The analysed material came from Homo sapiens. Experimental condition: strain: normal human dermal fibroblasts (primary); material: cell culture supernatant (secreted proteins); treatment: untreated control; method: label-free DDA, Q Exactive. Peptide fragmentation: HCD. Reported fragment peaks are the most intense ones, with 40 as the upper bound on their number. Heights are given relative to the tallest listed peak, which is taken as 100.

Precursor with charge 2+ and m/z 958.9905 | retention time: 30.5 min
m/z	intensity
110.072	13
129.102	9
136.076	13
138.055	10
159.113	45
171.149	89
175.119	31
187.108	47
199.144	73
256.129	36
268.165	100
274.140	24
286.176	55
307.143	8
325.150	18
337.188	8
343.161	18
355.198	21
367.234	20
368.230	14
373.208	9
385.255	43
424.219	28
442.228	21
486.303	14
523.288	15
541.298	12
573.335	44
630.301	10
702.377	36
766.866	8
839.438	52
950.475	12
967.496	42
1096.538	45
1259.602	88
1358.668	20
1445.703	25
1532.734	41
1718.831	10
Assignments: 110.07 Imm-H, 136.08 Imm-Y, 159.11 internal VS-CO, 171.15 a2+, 175.12 y1+, 187.11 internal VS, 199.14 b2+, 256.13 internal SVS-H2O, 268.17 b3-H2O+, 274.14 internal SVS, 286.18 b3+, 367.23 b4-H2O+, 368.23 y3-NH3+, 373.21 internal VSVS, 385.26 y3+, 486.30 y4+, 541.30 b6-H2O+, 573.34 y5+, 630.30 y10++, 702.38 y6+, 766.87 b14++, 839.44 y7+, 950.48 b9+, 967.50 y8+, 1096.54 y9+, 1259.60 y10+, 1358.67 y11+, 1445.70 y12+, 1532.73 b14+, 1718.83 y15+
Rank 1: VVSVSSVYEQHESTPLR
Confidence: 99%
Modified residues: none
Intensity explained: 87%
Bond coverage: 13 of 16
Taxon: Homo sapiens
Observed mass: 1915.966 Da